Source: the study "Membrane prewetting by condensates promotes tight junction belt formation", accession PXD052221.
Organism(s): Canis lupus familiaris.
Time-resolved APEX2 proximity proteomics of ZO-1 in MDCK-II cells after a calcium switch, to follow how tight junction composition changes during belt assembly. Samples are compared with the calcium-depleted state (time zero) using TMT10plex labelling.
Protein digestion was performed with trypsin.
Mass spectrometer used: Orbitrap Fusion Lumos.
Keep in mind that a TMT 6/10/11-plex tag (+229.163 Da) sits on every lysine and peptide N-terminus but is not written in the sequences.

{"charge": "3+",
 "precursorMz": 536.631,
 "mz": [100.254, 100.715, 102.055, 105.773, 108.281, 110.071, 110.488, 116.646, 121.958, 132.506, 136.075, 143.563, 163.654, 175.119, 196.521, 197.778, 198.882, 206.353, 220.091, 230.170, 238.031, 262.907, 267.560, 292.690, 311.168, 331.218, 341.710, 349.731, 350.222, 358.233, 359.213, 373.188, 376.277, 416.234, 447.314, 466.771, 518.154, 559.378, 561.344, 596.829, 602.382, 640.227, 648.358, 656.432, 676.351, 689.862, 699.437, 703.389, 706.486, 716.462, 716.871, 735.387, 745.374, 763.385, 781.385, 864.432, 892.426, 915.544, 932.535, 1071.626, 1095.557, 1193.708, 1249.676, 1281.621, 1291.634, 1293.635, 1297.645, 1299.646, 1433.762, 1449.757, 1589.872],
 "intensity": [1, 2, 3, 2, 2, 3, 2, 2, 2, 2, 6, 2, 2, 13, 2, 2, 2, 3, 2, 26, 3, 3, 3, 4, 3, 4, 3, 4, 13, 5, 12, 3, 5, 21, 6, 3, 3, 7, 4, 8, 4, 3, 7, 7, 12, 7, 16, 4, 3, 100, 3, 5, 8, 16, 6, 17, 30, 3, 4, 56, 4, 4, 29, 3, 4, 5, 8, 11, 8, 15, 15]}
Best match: EGPYSEPSKR
Confidence in the match: confident
Other contenders: none
Modifications: only the fixed ones
Calculated monoisotopic mass: 1606.8721 Da
Share of listed intensity explained: 60%
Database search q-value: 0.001
Order taken from the database: P3-Y4, P7-K9
Peak identities:
| m/z | ion |
|---|---|
| 102.06 | immonium E |
| 136.08 | immonium Y |
| 175.12 | y1 |
| 230.17 | tag ion |
| 331.22 | a1 |
| 349.73 | y4-H2O(2+) |
| 350.22 | y4-NH3(2+) |
| 359.21 | b1 |
| 416.23 | b2 |
| 466.77 | y6(2+) |
| 596.83 | y8(2+) |
| 602.38 | y3-NH3 |
| 648.36 | a4 |
| 676.35 | b4 |
| 699.44 | y4-NH3 |
| 716.46 | y4 |
| 735.39 | a5 |
| 745.37 | b5-H2O |
| 763.39 | b5 |
| 864.43 | a6 |
| 892.43 | b6 |
| 932.54 | y6 |
| 1249.68 | y9 |
| 1433.76 | b9 |